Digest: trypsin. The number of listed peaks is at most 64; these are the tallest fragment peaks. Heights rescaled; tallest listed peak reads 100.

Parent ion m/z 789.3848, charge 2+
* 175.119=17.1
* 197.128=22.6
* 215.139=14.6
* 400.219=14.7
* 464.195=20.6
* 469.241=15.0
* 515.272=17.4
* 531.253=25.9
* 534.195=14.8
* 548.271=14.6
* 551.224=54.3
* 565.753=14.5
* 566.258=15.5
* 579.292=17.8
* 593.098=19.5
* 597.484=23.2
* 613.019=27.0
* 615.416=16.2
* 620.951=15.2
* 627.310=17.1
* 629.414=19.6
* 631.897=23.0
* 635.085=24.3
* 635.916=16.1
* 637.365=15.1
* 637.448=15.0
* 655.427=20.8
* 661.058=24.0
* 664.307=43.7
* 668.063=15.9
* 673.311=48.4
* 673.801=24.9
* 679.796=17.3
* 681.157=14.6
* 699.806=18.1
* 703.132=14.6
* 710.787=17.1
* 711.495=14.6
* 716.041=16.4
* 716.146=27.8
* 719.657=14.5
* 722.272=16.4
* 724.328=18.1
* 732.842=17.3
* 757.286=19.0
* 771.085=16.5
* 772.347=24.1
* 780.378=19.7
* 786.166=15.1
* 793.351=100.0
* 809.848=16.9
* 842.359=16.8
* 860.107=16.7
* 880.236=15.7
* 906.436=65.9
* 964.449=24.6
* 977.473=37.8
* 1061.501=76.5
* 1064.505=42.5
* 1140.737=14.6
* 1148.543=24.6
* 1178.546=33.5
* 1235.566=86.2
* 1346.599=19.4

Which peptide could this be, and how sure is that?
1) LTQGNSAIELSC(+57.02)ER (99%)

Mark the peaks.
175.119: y1
197.128: b2-18
215.139: b2
400.219: b4
464.195: y3
534.195: y4-17
551.224: y4
664.307: y5
673.311: y12-18^2+
673.801: y12-17^2+
724.328: y13-17^2+
732.842: y13^2+
780.378: parent-18^2+
793.351: y6
906.436: y7
977.473: y8
1064.505: y9
1178.546: y10
1235.566: y11
1346.599: y12-17

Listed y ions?
y1, y3, y4, y5, y6, y7, y8, y9, y10, y11 and y13.

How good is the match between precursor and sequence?
Using the theoretical m/z of 789.3830, one obtains an error of +2.2 ppm.

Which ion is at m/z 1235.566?
The peak at m/z 1235.566 is the ion y11, which here means the last 11 residues (GNSAIELSCER), charge 1+.